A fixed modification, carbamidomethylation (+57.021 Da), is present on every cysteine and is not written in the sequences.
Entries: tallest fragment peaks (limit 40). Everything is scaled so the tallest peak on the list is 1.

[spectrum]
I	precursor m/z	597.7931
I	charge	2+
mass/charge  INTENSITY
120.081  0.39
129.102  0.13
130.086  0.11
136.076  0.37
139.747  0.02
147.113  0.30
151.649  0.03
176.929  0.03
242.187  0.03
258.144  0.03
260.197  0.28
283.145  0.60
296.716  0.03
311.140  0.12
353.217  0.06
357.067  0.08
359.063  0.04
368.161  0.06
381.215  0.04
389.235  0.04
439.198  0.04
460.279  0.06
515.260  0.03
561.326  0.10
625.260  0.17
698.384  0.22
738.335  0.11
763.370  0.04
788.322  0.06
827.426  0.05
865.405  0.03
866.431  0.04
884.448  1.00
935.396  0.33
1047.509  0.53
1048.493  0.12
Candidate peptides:
1) FYGEHTAEIK	99%
PTMs: none | Monoisotopic mass: 1193.5717 Da | Precursor mass error: -0.0 ppm | Matched intensity: 83% | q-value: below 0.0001 | Observed mass: 1193.572 Da
Fragment annotation: 120.08 F immonium | 129.10 y1-H2O | 130.09 y1-NH3 | 136.08 Y immonium | 147.11 y1 | 242.19 y2-H2O | 260.20 y2 | 283.15 a2 | 311.14 b2 | 368.16 b3 | 439.20 int(EHTA) | 460.28 y4 | 561.33 y5 | 698.38 y6 | 827.43 y7 | 866.43 y8-H2O | 884.45 y8 | 935.40 b8 | 1047.51 y9

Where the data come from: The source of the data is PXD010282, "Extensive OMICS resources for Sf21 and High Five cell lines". The study's record names Spodoptera frugiperda and Trichoplusia ni. Sample details: strain: High Five; material: cells; extract: tryptic peptides, high pH reversed-phase prefractionated; method: MaxQuant Andromeda peak list, HCD FTMS. The protease here was trypsin. Note that fragments of known charge are reported as if singly charged.